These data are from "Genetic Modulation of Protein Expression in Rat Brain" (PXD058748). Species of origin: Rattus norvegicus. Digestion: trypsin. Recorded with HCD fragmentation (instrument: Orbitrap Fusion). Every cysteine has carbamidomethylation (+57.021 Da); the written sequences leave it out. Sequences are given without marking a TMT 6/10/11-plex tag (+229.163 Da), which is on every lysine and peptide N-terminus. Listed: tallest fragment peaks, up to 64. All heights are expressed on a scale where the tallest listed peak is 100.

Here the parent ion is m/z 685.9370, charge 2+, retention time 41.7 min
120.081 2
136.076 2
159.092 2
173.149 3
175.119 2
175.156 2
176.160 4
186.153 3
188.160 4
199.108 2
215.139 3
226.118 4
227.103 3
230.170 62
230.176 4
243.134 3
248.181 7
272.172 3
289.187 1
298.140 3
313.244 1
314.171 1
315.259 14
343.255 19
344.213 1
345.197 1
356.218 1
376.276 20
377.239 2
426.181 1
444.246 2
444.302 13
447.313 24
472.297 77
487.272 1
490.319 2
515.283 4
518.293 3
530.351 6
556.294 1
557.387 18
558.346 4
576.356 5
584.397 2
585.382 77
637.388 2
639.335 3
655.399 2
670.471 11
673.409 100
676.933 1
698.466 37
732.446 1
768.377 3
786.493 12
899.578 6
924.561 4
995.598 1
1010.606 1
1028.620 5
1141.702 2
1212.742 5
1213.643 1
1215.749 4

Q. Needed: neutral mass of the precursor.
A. With 1.00728 as the proton mass, (m/z − 1.00728) × 2 = 1369.859 Da.

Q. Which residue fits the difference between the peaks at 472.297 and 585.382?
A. Gap 113.085: leucine or isoleucine (L/I), residue mass 113.084.

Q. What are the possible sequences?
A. LELIPEAK (confident, 99%)

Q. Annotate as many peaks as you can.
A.
int(PE-CO): 199.108
int(EL-CO): 215.139
int(PE): 227.103
whole tag: 230.170
int(EL): 243.134
int(PEA): 298.140
a1+: 315.259
b1+: 343.255
int(ELI): 356.218
y1+: 376.276
a2+: 444.302
y2+: 447.313
b2+: 472.297
a3+: 557.387
y3-H2O+: 558.346
y3+: 576.356
b3+: 585.382
y4-H2O+: 655.399
a4+: 670.471
y4+: 673.409
p-H2O++: 676.933
b4+: 698.466
y5+: 786.493
y6+: 899.578
b6+: 924.561
b7+: 995.598
y7-H2O+: 1010.606
y7+: 1028.620